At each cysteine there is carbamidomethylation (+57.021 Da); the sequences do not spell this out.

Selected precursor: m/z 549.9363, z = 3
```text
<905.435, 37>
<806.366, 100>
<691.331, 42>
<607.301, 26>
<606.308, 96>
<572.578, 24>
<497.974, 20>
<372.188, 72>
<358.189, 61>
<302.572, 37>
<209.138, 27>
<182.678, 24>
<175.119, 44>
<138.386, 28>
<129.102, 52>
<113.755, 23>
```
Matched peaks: 175.119 is y1 +R | 691.331 is y7 | 806.366 is y8 +D | 905.435 is y9 +V | 606.308 is b6 | 372.188 is b7²⁺ +H
Putative peptide: GSRPAHHVDASGSVDR 90%
Mods: none; Elemental formula: C66H106N26O24; Calculated monoisotopic mass: 1646.7873 Da; Error: -0.2 ppm; Matched intensity: 55%; Cleavages seen: 5 of 15; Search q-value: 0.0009; Species: Aspergillus brasiliensis

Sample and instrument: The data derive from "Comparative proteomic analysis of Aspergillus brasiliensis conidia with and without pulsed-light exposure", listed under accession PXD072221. The sample is from Aspergillus brasiliensis CBS 101740. Recorded for this sample: strain: CBS 101740; material: conidia; treatment: untreated control; dose: 0 J/cm2. The proteins were cleaved with trypsin. Spectrometer: Q Exactive HF.